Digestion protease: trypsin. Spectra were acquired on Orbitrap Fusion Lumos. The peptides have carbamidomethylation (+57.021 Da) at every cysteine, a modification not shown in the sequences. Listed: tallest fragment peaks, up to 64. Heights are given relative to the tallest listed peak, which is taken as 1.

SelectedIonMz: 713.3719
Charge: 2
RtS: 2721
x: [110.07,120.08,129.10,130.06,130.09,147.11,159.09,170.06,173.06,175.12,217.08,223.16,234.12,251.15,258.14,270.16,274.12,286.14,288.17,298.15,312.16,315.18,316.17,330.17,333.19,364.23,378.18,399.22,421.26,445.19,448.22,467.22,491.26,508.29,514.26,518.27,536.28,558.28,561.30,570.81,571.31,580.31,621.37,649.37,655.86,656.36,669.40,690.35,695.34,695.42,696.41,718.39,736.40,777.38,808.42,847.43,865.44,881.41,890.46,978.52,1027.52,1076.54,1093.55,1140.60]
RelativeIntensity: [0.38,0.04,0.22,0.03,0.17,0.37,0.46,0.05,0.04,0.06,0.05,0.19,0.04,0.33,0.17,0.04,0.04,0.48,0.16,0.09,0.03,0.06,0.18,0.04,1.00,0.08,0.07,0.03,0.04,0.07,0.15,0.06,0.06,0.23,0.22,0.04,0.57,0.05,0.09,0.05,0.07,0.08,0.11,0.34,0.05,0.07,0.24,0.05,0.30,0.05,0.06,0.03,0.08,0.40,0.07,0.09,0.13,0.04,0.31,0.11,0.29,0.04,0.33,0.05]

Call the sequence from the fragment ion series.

Precursor m/z 713.3719, charge 2+, neutral mass 1424.729 Da.

Reading the y ions from the C-terminus, with water plus a proton (19.018) as the start:
y1 147.11: +128.09 = K
y2 333.19: +186.08 = W
y3 448.22: +115.03 = D
y4 561.30: +113.08 = L/I
y5 690.35: +129.05 = E
y6 777.38: +87.03 = S
y7 890.46: +113.08 = L/I
y8 1027.52: +137.06 = H
y9 1140.60: +113.08 = L/I
Going from the last y ion to the whole peptide (MH+): 285.14 = a gap that may be E + R, or V + W (this step gives no order)

From a start of one proton (1.007), the b ions read from the N-terminal end:
b2 173.06: +172.05 = a gap that may be D + G (this step gives no order)
b3 286.14: +113.08 = L/I
b4 399.22: +113.08 = L/I
b5 536.28: +137.06 = H
b6 649.37: +113.09 = L/I
b7 736.40: +87.03 = S
b8 865.44: +129.04 = E
b9 978.52: +113.08 = L/I
b10 1093.55: +115.03 = D
Subtracting water and the last b ion from MH+: 314.18 = a gap that may be K + W (this step gives no order)

So far the sequence reads [172.05 Da]LLHLSELDWK, with masses in place of the unread parts. Any L could be I.

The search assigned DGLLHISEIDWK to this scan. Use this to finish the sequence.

The gap of 172.05 is DG, calculated 172.048.
Whole peptide: calculated 1424.730 Da, measured 1424.729.

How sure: 0.99
Peak labels:
- y2, 333.19
- b5, 536.28
- b3, 286.14
- immonium W, 159.09
- y6, 777.38
- immonium H, 110.07
- y1, 147.11
- b6, 649.37
- b10, 1093.55
- internal-LH, 251.15
- y7, 890.46
- y8, 1027.52
- a5, 508.29
- y1-H2O, 129.10
- y8²⁺, 514.26
- internal-LH-CO, 223.16
- y2-NH3, 316.17
- y1-NH3, 130.09
- a3, 258.14
- y3, 448.22
- b8, 865.44
- a6, 621.37
- b9, 978.52
- b8-H2O, 847.43
- y4, 561.30
- internal-LLH, 364.23
- b7, 736.40
- internal-SEID, 445.19
- y11²⁺+i, 656.36
- internal-HISE, 467.22
- y2-H2O, 315.18
- internal-SE, 217.08
- y9, 1140.60
- y9²⁺, 570.81
- y5, 690.35
- y11²⁺, 655.86
- internal-GLLH, 421.26
- b2, 173.06
- b5-H2O, 518.27
- internal-ISE, 330.17
- b4, 399.22
- internal-ISE-H2O, 312.16
- b7-H2O, 718.39